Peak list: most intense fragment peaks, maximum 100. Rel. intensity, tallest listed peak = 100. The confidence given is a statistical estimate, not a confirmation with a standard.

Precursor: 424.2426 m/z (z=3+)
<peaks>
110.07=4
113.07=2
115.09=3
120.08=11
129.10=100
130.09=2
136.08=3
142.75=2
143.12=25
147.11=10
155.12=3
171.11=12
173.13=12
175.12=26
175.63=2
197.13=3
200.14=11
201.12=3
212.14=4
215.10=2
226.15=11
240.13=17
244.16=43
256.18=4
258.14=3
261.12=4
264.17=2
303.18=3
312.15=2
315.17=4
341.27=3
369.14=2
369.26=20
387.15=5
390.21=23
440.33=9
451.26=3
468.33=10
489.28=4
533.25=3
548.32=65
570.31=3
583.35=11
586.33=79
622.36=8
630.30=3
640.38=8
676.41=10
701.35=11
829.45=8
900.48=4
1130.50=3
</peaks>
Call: LGTVAKDPVSQR (high)
Mods: none | Molecular formula: C54H95N17O18 | Intensity explained: 42% | Residues the ladder does not order: L1-G2, T3-V4
Marked peaks:
- y1 +R, 175.12
- y2 +Q, 303.18
- y3 +S, 390.21
- y4 +V, 489.28
- y5 +P, 586.33
- y6 +D, 701.35
- y7 +K, 829.45
- y8 +A, 900.48
- b2 +LG, 171.11
- y11-H2O^2+, 570.31
- a2, 143.12
- a3, 244.16
- int. GTV-H2O, 240.13
- int. GTV, 258.14
- int. DPV, 312.15
- int. AKD, 315.17

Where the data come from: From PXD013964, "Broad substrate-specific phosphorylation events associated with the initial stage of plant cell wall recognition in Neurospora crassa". Derived from Neurospora crassa. Sample conditions: strain: FGSC 2489; genotype: wild type; medium: Vogel's salts, pre-grown on 2% sucrose; treatment: glucomannodextrins; dose: 2 mM; time: 2 minute. Peptides were generated by digestion with trypsin. The mass spectrometer was Q Exactive.